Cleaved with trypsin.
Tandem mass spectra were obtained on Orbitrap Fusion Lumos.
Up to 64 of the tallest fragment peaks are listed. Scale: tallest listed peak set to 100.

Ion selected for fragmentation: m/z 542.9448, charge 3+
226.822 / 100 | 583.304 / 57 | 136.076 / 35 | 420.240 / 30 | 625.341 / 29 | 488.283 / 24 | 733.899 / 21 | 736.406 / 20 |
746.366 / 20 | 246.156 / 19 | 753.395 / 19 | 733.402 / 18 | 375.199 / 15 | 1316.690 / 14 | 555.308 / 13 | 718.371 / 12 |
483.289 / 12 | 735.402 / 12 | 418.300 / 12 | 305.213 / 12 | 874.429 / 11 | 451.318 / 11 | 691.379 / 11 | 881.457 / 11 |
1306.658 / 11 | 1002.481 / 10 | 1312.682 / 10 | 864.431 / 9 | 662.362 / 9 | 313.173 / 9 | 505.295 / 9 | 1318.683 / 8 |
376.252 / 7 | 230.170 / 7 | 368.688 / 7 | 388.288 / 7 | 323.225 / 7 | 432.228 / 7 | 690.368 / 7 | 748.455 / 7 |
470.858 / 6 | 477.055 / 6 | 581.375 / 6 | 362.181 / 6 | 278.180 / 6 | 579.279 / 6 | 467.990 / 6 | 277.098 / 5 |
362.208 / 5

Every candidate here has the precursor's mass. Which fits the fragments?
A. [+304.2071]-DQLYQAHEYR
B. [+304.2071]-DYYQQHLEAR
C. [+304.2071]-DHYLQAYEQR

B, which is [+304.2071]-DYYQQHLEAR. Matched fragment ions of the b and y series: 1 for A, 12 for B and 2 for C.

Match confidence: almost certain, 99%
Peak identities:
m/z 246.156: y2+
m/z 375.199: y3+
m/z 488.283: y4+
m/z 625.341: y5+
m/z 313.173: y5++
m/z 753.395: y6+
m/z 881.457: y7+
m/z 420.240: b1+
m/z 583.304: b2+
m/z 746.366: b3+
m/z 874.429: b4+
m/z 1002.481: b5+
m/z 368.688: y6-NH3++
m/z 864.431: y7-NH3+
m/z 432.228: y7-H2O++
m/z 555.308: a2+
m/z 718.371: a3+
m/z 136.076: immonium Y
m/z 305.213: intact tag